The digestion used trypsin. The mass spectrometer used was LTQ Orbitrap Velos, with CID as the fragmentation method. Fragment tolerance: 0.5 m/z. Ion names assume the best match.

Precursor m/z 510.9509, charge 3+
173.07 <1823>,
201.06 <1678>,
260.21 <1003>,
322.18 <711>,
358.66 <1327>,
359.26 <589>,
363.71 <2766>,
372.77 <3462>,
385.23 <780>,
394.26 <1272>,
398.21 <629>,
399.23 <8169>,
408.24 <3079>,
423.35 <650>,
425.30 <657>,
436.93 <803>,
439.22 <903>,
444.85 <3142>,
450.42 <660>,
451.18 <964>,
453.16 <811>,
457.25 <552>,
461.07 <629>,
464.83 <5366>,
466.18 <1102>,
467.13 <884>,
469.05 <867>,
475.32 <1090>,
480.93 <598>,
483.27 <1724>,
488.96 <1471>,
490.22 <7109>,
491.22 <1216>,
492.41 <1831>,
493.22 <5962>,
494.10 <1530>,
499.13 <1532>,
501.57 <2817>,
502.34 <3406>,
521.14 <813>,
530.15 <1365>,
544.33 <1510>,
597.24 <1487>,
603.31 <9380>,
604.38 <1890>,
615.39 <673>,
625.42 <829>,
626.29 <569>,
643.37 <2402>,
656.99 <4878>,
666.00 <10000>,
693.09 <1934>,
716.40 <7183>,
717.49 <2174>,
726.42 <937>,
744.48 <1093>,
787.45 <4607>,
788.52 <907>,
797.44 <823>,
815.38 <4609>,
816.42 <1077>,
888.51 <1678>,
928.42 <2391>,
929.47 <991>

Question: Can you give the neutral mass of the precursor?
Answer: Taking the proton mass 1.00728 off the m/z and then multiplying by 3 gives 1529.831 Da.

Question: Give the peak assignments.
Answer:
* 260.21 = y2
* 490.22 = y4
* 603.31 = y5
* 716.40 = y6
* 358.66 = y6++
* 787.45 = y7
* 394.26 = y7++
* 888.51 = y8
* 444.85 = y8++
* 501.57 = y9++
* 666.00 = y13++
* 201.06 = b2
* 530.15 = b6
* 643.37 = b7
* 322.18 = b7++
* 744.48 = b8
* 372.77 = b8++
* 815.38 = b9
* 408.24 = b9++
* 928.42 = b10
* 464.83 = b10++
* 693.09 = b14++
* 492.41 = y9-H2O++
* 363.71 = b8-H2O++
* 797.44 = b9-H2O
* 399.23 = b9-H2O++
* 173.07 = a2
* 491.22 = y4 iso1
* 604.38 = y5 iso1
* 717.49 = y6 iso1
* 788.52 = y7 iso1
* 816.42 = b9 iso1
* 929.47 = b10 iso1

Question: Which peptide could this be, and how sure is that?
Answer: TVGSGQITAILDDIK
Estimated probability: 99%

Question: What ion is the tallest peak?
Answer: You are looking at y13++ at m/z 666.00, which corresponds to the last 13 residues (GSGQITAILDDIK), charge 2+.

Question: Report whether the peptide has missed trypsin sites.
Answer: Missed cleavages: none.

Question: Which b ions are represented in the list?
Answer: b2, b6, b7, b8, b9, b10 and b14.

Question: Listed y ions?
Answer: y2, y4, y5, y6, y7, y8, y9 and y13.